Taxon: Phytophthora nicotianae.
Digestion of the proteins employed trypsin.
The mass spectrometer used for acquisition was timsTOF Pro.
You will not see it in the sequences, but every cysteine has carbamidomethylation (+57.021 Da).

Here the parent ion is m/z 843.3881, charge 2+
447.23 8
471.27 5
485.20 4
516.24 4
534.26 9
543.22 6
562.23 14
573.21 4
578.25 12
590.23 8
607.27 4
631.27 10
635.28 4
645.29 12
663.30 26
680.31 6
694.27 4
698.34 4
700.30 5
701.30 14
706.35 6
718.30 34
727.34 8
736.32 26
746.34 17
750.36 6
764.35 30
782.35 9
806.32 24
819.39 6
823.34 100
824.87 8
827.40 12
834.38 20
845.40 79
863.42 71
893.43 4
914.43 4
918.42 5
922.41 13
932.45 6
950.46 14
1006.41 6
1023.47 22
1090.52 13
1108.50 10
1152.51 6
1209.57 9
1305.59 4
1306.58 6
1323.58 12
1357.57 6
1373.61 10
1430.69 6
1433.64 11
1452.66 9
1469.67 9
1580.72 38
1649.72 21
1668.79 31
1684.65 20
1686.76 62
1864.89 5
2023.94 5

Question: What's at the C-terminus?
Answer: Serine, S.

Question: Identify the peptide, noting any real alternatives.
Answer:
1. FGLESETVSGTTDQQS	confident, 99%

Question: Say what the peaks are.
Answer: y5 = 578.25 | y7 = 736.32 | y8 = 823.34 | y9 = 922.41 | y10 = 1023.47 | y11 = 1152.51 | b4 = 447.23 | b5 = 534.26 | b6 = 663.30 | b7 = 764.35 | b8 = 863.42 | b9 = 950.46 | b12 = 1209.57 | b14 = 1452.66 | b15 = 1580.72 | y7-H2O = 718.30 | y8-NH3 = 806.32 | b5-H2O = 516.24 | b6-H2O = 645.29 | b7-H2O = 746.34 | b8-H2O = 845.40 | b9-H2O = 932.45 | b11-H2O = 1090.52 | b13-H2O = 1306.58 | prec-H2O^2+ = 834.38

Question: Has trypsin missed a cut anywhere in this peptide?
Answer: None present.

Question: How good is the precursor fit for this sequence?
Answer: By calculation the m/z is 843.3787, which means an error of +11.2 ppm.

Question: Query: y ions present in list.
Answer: y5, y7, y8, y9, y10 and y11.

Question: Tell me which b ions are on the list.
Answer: b4, b5, b6, b7, b8, b9, b12, b14 and b15.